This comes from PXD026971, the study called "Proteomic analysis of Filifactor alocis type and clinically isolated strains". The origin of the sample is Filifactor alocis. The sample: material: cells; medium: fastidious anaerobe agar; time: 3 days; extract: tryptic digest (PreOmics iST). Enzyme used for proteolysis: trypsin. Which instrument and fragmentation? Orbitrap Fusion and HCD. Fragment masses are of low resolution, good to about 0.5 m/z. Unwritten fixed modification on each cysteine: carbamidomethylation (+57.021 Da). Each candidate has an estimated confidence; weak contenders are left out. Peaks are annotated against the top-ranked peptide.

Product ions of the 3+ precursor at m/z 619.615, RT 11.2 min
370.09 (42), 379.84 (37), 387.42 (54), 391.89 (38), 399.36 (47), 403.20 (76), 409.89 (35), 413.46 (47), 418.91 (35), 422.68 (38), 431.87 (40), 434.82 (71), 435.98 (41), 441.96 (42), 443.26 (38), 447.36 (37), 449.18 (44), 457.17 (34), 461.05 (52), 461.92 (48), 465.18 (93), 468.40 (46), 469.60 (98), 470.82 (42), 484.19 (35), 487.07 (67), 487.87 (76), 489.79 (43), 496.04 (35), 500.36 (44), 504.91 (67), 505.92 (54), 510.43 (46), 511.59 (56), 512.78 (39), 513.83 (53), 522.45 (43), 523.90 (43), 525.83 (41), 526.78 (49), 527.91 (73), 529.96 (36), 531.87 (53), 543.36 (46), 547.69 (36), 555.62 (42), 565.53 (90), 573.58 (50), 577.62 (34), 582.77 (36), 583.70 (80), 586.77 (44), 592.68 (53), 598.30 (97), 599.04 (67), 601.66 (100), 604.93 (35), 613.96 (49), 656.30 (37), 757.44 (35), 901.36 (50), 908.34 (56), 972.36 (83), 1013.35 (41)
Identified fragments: 972.36 = y8, 443.26 = b7²⁺, 1013.35 = b9 +AG
Shortlist: {"ELREQTQAGM(+15.99)M(+15.99)DCKK": 0.99}
Modifications: oxidation on M10 and oxidation on M11
Backbone bonds with an ion: 2 of 14
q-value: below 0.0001
Protein's organism: Filifactor alocis
Observed mass: 1855.823 Da